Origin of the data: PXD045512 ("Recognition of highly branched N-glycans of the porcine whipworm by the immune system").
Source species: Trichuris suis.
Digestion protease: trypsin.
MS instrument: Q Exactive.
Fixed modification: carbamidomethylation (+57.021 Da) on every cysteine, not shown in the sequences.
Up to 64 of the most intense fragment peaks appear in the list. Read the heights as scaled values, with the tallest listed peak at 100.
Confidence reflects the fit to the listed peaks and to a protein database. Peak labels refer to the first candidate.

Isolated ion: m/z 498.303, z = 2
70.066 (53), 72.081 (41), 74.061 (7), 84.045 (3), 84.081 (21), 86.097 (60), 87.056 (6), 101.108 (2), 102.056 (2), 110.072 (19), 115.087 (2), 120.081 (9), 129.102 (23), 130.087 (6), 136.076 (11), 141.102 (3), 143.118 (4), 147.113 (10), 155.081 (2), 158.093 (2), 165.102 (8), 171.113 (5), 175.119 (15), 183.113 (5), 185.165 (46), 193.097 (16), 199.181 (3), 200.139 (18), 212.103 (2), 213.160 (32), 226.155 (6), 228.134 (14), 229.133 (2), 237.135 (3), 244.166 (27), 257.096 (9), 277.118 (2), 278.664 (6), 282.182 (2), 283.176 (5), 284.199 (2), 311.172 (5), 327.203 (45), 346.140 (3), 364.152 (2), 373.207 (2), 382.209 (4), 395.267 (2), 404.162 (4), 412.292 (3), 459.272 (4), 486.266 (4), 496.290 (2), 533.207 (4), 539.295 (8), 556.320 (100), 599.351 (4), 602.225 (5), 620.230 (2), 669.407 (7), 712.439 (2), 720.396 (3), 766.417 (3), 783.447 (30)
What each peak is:
m/z 175.119: y1 +R
m/z 459.272: y5
m/z 556.320: y6 +P
m/z 278.664: y6++
m/z 669.407: y7 +I
m/z 783.447: y8 +N
m/z 213.160: b2 +VI
m/z 327.203: b3 +N
m/z 158.093: y1-NH3
m/z 229.133: y2-NH3
m/z 539.295: y6-NH3
m/z 766.417: y8-NH3
m/z 185.165: a2
m/z 143.118: internal VA-CO
m/z 155.081: internal PG
m/z 171.113: internal VA
m/z 200.139: internal IN-CO
m/z 212.103: internal PGG
m/z 228.134: internal IN
m/z 311.172: internal PGGV
m/z 382.209: internal NIPG
m/z 70.066: immonium P
m/z 72.081: immonium V
m/z 86.097: immonium L/I
m/z 87.056: immonium N
Shortlist:
  VINIPGGVAR [99%]
Chemical formula: C44H78N14O12 | Bond coverage: 5 of 9 | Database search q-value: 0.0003 | Observed mass: 994.591 Da | Residues the ladder does not order: V1-I2, G6-A9